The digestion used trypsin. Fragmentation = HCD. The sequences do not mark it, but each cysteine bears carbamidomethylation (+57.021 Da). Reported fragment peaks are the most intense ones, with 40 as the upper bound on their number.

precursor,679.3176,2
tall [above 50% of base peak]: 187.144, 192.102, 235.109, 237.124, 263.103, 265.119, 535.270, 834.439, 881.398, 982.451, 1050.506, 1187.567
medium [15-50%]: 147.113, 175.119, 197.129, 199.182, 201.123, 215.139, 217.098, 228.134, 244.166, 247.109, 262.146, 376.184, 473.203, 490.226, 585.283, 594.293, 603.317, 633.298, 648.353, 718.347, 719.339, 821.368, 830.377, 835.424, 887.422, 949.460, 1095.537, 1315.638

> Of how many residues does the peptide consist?
The peptide is 11 residues long.

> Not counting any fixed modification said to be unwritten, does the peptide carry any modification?
None.

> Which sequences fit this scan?
- FDITYDINNDK (very high, 99%)

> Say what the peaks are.
b8 982.451 | b2 263.103 | y7 881.398 | a2 235.109 | b3 376.184 | y6 718.347 | y5 603.317 | y4 490.226 | y1 147.113 | y4-NH3 473.203 | y9 1095.537
Likely also present: YTITDQQHTDWITCVR (3+), giving y1 175.119 | b2 265.119 | y4 535.270 | y5 648.353 | y7 949.460 | y8 1050.506 | y9 1187.567